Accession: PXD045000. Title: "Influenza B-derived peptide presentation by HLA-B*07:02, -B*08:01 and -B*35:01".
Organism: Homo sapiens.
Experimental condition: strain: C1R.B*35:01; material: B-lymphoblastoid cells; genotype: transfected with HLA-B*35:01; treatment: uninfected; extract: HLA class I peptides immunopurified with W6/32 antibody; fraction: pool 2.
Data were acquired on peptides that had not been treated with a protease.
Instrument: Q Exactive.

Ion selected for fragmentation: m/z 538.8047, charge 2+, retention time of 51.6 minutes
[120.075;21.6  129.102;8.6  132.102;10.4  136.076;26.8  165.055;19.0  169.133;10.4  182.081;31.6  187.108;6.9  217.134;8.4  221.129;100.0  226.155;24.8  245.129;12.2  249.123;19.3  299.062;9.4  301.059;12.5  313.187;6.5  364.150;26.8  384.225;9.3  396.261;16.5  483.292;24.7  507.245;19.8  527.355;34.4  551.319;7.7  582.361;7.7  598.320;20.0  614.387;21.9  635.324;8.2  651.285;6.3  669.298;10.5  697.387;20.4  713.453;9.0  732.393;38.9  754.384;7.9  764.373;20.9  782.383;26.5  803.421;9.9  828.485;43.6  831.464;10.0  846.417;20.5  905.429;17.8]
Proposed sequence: TFDVSPKAVL (near certain)
Theoretical neutral mass: 1075.5914 Da
Matched intensity: 39%
Bond coverage: 5 of 9
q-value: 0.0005
Neutral mass: 1075.595 Da
Labelled peaks: y1 (132.102) | a2 (221.129) | b2 (249.123) | int SPK (313.187) | b3 (364.150) | int SPKA (384.225) | int PKAV (396.261) | y5 (527.355) | y6 (614.387) | y7 (713.453) | y8 (828.485)